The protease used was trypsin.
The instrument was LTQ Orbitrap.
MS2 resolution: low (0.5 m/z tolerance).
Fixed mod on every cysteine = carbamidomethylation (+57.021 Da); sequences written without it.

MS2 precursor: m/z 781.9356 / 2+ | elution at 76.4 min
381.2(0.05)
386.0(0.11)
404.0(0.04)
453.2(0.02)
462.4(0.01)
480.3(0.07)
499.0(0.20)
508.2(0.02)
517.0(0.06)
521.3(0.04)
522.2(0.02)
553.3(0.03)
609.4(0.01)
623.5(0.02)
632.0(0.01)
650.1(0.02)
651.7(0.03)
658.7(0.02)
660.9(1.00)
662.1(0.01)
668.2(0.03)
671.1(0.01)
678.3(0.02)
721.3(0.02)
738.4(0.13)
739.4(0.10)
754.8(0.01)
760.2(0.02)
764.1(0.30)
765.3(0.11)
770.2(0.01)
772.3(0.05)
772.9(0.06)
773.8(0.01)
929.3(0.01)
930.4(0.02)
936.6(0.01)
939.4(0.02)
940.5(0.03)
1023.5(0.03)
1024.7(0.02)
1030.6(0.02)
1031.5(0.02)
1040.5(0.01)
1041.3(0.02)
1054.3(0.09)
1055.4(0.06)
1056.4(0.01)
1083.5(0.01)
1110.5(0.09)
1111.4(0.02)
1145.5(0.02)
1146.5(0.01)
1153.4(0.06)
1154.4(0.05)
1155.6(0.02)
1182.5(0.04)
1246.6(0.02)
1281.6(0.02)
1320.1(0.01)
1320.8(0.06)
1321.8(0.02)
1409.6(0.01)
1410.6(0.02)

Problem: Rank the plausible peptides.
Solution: LEPISSDDLLVVEK[+6.0201]
Reliability: confident, 99%
Alternatives: n/a

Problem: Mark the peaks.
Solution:
mz,ion
381.2,y3+
480.3,y4+
1023.5,y9+
1110.5,y10+
1320.8,y12+
660.9,y12++
1083.5,b10+
1182.5,b11+
1281.6,b12+
772.9,prec-H2O++
1024.7,y9+ M+1
1111.4,y10+ M+1
1321.8,y12+ M+1

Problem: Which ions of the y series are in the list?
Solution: y3, y4, y9, y10 and y12.

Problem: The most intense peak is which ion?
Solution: The ion y12++ accounts for m/z 660.9: the last 12 residues (PISSDDLLVVEK), charge 2+.

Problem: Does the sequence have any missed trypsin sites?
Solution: Missed cleavages: none.